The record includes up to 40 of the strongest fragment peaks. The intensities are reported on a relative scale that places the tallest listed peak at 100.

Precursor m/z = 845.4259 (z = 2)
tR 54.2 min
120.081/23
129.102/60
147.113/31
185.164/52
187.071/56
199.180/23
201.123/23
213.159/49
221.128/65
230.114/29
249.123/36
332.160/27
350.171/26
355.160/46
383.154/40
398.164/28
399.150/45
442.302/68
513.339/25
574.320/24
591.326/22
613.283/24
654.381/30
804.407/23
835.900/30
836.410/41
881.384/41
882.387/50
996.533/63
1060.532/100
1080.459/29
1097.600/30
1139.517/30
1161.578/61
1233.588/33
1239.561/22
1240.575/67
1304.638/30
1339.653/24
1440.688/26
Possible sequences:
1. QTGEITPEM(ox)IAQIDK | 90%
Formula: C71H120N18O27S
Precursor mass error: +4.8 ppm
Bonds covered: 5 of 14
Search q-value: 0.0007
Source protein: CreA protein (VC_A0800, Q9KLE6)
Neutral mass: 1688.837 Da
Residues the ladder does not order: Q1-T2, G3-I5, P7-I10, A11-D14
Explained peaks:
  129.10 y(1)-H2O
  147.11 y(1)
  230.11 b(2)
  398.16 b(4)-H2O
  399.15 b(4)-NH3
  574.32 y(5)
  613.28 b(6)-NH3
  836.41 p-H2O^2
  996.53 y(9)-CH4SO
  1060.53 y(9)
  1161.58 y(10)

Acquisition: The sample originates from Vibrio cholerae O1 biovar El Tor str. N16961. Co-immunoprecipitation proteomics to identify proteins binding the small protein VcdP in Vibrio cholerae. Wild-type cells carrying an empty vector control or a SPA-tagged VcdP over-expression plasmid were pulled down with anti-FLAG antibody, in three replicates each. Sample details: material: cell lysate immunoprecipitate; genotype: wild type with SPA-tagged vcdP over-expression plasmid; treatment: anti-FLAG pull-down; medium: LB; time: mid-log phase. Cleavage enzyme: trypsin. MS/MS on Q Exactive Plus, fragmentation by HCD.